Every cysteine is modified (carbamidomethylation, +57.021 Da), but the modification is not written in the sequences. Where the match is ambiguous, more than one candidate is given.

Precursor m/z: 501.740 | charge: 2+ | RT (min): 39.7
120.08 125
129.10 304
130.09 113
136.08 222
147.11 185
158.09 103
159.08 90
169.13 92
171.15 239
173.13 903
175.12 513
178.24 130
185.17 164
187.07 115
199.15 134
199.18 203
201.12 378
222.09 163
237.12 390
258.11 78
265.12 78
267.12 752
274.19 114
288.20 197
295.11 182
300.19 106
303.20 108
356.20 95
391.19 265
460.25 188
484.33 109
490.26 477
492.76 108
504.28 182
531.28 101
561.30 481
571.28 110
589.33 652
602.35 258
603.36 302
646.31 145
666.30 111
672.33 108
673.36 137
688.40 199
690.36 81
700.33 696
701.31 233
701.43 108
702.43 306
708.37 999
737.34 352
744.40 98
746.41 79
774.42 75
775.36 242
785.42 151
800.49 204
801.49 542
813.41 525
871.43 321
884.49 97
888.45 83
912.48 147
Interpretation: MYFTSPTR (near certain, 99%)
Calculated mass: 1001.4641 Da | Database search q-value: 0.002 | Residues whose order the peaks leave open: S5-T7
Peak identities: 120.08 is imm. F | 136.08 is imm. Y | 158.09 is y1-NH3 | 175.12 is y1 | 267.12 is a2 | 295.11 is b2 | 356.20 is y3-NH3 | 460.25 is y4 | 561.30 is y5 | 690.36 is y6-H2O | 708.37 is y6 | 871.43 is y7
Likely also present: VREDAELVVVSER, 3+, precursor 500.94. Ions: 391.19 is y3 | 490.26 is y4 | 589.33 is y5 | 688.40 is y6 | 700.33 is b6 | 813.41 is b7 | 912.48 is b8

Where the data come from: This one is from Moorella thermoacetica ATCC 39073. Sample conditions: strain: ATCC 39073. The peptides result from digestion with trypsin. The fragmentation method was HCD, and the measurements were made on Orbitrap Fusion Lumos.